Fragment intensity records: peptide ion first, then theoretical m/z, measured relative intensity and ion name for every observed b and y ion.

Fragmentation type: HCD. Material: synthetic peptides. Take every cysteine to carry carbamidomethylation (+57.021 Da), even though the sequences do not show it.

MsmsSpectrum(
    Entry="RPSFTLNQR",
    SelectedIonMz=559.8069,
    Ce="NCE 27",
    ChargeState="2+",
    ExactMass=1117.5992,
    mz_array=[175.119, 254.161, 303.178, 408.722, 472.751, 481.756, 589.309, 631.352, 702.393, 778.421, 816.436, 865.453, 944.495, 962.505],
    intensity_array=[51, 10, 6, 5, 9, 24, 14, 7, 28, 9, 22, 9, 31, 100],
    ion=["y1", "b2", "y2", "b7++", "b8++", "y8++", "b5", "y5", "b6", "y6", "b7", "y7", "b8", "y8"]
)

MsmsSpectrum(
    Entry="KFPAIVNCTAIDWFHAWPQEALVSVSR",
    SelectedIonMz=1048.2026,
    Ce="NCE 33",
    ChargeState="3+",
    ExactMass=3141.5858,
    mz_array=[175.119, 262.151, 276.171, 361.219, 448.251, 543.301, 547.320, 557.345, 636.341, 660.404, 731.441, 740.389, 860.484, 900.948, 906.963, 936.467, 964.476, 1021.018, 1031.534, 1056.537, 1085.595, 1215.655, 1244.097, 1271.674, 1293.632, 1330.682, 1342.711, 1479.770, 1626.839, 1663.830, 1812.918, 1927.945],
    intensity_array=[12, 4, 8, 2, 11, 2, 6, 2, 3, 6, 12, 4, 6, 3, 3, 4, 3, 2, 4, 5, 100, 2, 3, 37, 3, 8, 27, 14, 5, 3, 2, 2],
    ion=["y1", "y2", "b2", "y3", "y4", "y10++", "y5", "b5", "y11++", "y6", "y7", "y13++", "y8", "b15++", "y15++", "b16++", "y16++", "y17++", "b9", "y18++", "y10", "b11", "y21++", "y11", "y22++", "b12", "y12", "y13", "y14", "b14", "y15", "y16"]
)

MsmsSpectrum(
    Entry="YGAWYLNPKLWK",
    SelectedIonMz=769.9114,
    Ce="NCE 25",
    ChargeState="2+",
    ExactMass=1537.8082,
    mz_array=[147.113, 221.092, 292.129, 333.192, 446.276, 449.779, 478.208, 531.311, 574.371, 603.819, 624.350, 641.272, 659.869, 671.424, 688.380, 696.859, 754.356, 785.467, 868.399, 898.551, 965.452, 1061.614, 1093.547, 1206.631, 1247.693, 1318.731, 1375.752, 1392.710],
    intensity_array=[26, 28, 40, 35, 17, 1, 39, 7, 4, 2, 67, 27, 46, 61, 37, 7, 19, 67, 12, 85, 1, 100, 5, 24, 27, 4, 5, 20],
    ion=["y1", "b2", "b3", "y2", "y3", "y7++", "b4", "y8++", "y4", "b10++", "y9++", "b5", "y10++", "y5", "y11++", "b11++", "b6", "y6", "b7", "y7", "b8", "y8", "b9", "b10", "y9", "y10", "y11", "b11"]
)

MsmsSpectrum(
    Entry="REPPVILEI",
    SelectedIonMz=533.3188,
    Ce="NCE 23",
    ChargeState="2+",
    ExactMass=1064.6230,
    mz_array=[132.102, 261.145, 286.151, 290.166, 346.708, 374.229, 403.250, 467.771, 487.313, 579.325, 692.409, 780.487, 805.493, 934.536],
    intensity_array=[13, 16, 2, 1, 21, 10, 53, 30, 2, 27, 100, 1, 60, 22],
    ion=["y1", "y2", "b2", "b5++", "b6++", "y3", "b7++", "b8++", "y4", "b5", "b6", "y7", "b7", "b8"]
)

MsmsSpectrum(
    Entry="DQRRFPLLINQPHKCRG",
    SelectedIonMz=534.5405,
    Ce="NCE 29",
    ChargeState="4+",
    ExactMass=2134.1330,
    mz_array=[244.093, 278.651, 329.166, 352.185, 377.693, 392.171, 418.575, 457.254, 478.266, 498.743, 513.796, 520.266, 539.299, 555.285, 570.338, 581.997, 611.827, 627.359, 657.325, 668.369, 691.389, 716.896, 754.378, 808.444],
    intensity_array=[6, 16, 9, 11, 56, 20, 5, 7, 11, 15, 29, 100, 15, 19, 32, 19, 31, 57, 30, 10, 63, 21, 32, 6],
    ion=["b2", "b4++", "y5++", "b5++", "y6++", "y3", "b10+++", "b7++", "y12+++", "y8++", "b8++", "y4", "b13+++", "y9++", "b9++", "b14+++", "y10++", "b10++", "y5", "y11++", "b11++", "y12++", "y6", "b13++"]
)

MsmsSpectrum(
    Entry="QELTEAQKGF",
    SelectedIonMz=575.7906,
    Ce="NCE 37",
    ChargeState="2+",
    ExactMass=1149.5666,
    mz_array=[166.086, 223.108, 258.108, 351.203, 371.193, 472.240, 479.261, 493.251, 550.298, 672.320, 679.341, 780.389, 893.473, 1022.515],
    intensity_array=[26, 15, 40, 100, 15, 2, 14, 2, 31, 5, 19, 22, 11, 2],
    ion=["y1", "y2", "b2", "y3", "b3", "b4", "y4", "b9++", "y5", "b6", "y6", "y7", "y8", "y9"]
)

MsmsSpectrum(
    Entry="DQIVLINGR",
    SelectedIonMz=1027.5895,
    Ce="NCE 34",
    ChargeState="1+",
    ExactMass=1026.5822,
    mz_array=[175.119, 232.140, 244.093, 346.183, 357.177, 456.245, 459.267, 569.329, 572.352, 671.420, 682.413, 784.504, 853.478, 912.562],
    intensity_array=[31, 5, 31, 6, 46, 46, 5, 22, 5, 3, 6, 2, 2, 100],
    ion=["y1", "y2", "b2", "y3", "b3", "b4", "y4", "b5", "y5", "y6", "b6", "y7", "b8", "y8"]
)

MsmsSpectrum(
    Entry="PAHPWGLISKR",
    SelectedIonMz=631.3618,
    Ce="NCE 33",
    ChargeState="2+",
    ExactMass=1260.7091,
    mz_array=[169.097, 175.119, 303.214, 306.156, 390.246, 430.261, 478.787, 503.330, 547.317, 582.835, 589.288, 616.414, 646.310, 673.436, 759.394, 859.515, 956.568, 1093.626, 1164.664],
    intensity_array=[1, 11, 1, 38, 2, 1, 17, 2, 19, 3, 3, 2, 1, 9, 1, 12, 100, 2, 1],
    ion=["b2", "y1", "y2", "b3", "y3", "y7++", "y8++", "y4", "y9++", "y10++", "b5", "y5", "b6", "y6", "b7", "y7", "y8", "y9", "y10"]
)